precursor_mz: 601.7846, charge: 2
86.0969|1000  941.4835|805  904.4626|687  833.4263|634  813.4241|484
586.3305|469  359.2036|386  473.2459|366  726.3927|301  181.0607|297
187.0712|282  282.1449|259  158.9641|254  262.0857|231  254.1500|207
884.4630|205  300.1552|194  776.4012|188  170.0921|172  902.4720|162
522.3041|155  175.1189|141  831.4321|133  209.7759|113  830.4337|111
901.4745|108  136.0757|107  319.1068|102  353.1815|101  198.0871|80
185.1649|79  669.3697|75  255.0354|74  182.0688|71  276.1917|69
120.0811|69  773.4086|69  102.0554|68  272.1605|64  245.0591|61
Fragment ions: imm L/I = 86.0969, imm F = 120.0811, y1 = 175.1189, b2-CH4SO = 198.0871, b2-NH3 = 245.0591, b2 = 262.0857, b3 = 319.1068, y4 = 522.3041, y5 = 669.3697, y6 = 726.3927, y7 = 813.4241, y8 = 884.4630, y9 = 941.4835
Match: NM(ox)GASGFSLFR (high, 99%)
Modified residues: oxidation on M2
Theoretical neutral mass: 1201.5550 Da
Error: -0.3 ppm
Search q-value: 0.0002
Organism: Nitrososphaera viennensis
Neutral mass: 1201.555 Da

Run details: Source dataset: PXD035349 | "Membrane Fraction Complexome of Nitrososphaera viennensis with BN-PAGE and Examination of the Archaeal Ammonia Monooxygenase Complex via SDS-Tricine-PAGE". Origin (species): Nitrososphaera viennensis EN76. Recorded for this sample: strain: EN76; material: membrane fraction; medium: freshwater medium with ammonium chloride and pyruvate; setting: continuous bioreactor culture; extract: n-dodecyl-beta-D-maltoside solubilised membrane proteins, gel bands. The peptides come from proteins digested with trypsin. Note that the instrument was Q Exactive HF. The software merged each recognised isotope cluster into one peak at charge 1.